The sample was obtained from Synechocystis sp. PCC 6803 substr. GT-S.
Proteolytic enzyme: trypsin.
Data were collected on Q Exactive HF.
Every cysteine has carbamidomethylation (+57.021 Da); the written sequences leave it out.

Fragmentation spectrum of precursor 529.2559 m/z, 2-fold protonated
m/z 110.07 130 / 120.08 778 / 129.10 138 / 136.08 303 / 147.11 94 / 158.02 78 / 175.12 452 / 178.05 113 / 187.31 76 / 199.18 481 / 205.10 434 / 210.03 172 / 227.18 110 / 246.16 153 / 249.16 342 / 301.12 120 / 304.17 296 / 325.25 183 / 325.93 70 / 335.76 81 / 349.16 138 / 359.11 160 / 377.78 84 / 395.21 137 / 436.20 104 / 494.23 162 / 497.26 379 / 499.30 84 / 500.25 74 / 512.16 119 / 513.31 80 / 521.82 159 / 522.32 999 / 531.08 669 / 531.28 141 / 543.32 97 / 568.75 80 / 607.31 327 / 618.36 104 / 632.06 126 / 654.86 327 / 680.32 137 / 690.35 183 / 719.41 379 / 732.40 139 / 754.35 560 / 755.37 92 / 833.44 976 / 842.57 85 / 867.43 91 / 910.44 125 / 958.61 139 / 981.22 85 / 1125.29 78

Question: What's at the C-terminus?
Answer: The residue is lysine (K).

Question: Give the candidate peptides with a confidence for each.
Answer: FGVM[+15.9949]IEAM[+15.9949]K - confident, 99%

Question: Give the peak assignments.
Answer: immonium F at 120.08, y1-H2O at 129.10, y1 at 147.11, b2 at 205.10, b3 at 304.17, y4 at 494.23, p-CH4SO^2+ at 497.26, y5-CH4SO at 543.32, y5 at 607.31, y6-CH4SO at 690.35, y6 at 754.35, y8 at 910.44

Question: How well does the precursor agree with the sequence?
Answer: The error is -1.1 ppm relative to the theoretical m/z of 529.2565.